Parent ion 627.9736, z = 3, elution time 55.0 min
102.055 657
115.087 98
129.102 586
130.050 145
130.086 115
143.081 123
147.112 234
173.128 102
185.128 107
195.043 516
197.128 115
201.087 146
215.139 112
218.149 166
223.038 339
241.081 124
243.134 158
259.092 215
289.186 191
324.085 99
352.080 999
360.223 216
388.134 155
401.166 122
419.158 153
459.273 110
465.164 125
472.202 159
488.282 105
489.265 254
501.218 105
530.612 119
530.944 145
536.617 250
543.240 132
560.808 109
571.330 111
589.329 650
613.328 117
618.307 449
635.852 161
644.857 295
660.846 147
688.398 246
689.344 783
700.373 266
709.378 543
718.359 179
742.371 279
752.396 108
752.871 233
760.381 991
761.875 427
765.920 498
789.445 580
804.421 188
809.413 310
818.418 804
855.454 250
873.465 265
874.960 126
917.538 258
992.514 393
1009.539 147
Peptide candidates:
#1 C(triox)AELEEELKTVTNNLK - strong, 85%
Mass error: -2.5 ppm
Bonds covered: 10 of 15
Protein: Tropomyosin alpha-1 chain (TPM1, P09493)
Location: 190-205
Observed mass: 1880.899 Da
Peak labels: 102.055 -> imm E, 129.102 -> y1-H2O, 130.086 -> y1-NH3, 147.112 -> y1, 195.043 -> a2, 223.038 -> b2, 324.085 -> a3, 352.080 -> b3, 388.134 -> internal EEE, 459.273 -> y8²⁺, 465.164 -> b4, 488.282 -> y4, 501.218 -> internal ELEE, 589.329 -> y5, 635.852 -> y11-H2O²⁺, 644.857 -> y11²⁺, 688.398 -> y6, 700.373 -> y12-H2O²⁺, 709.378 -> y12²⁺, 765.920 -> y13²⁺, 789.445 -> y7, 917.538 -> y8

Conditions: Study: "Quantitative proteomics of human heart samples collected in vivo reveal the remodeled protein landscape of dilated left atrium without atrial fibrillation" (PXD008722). Material from Homo sapiens was analysed. The sample was digested using trypsin. The measurements used Q Exactive as the mass spectrometer and HCD for fragmentation.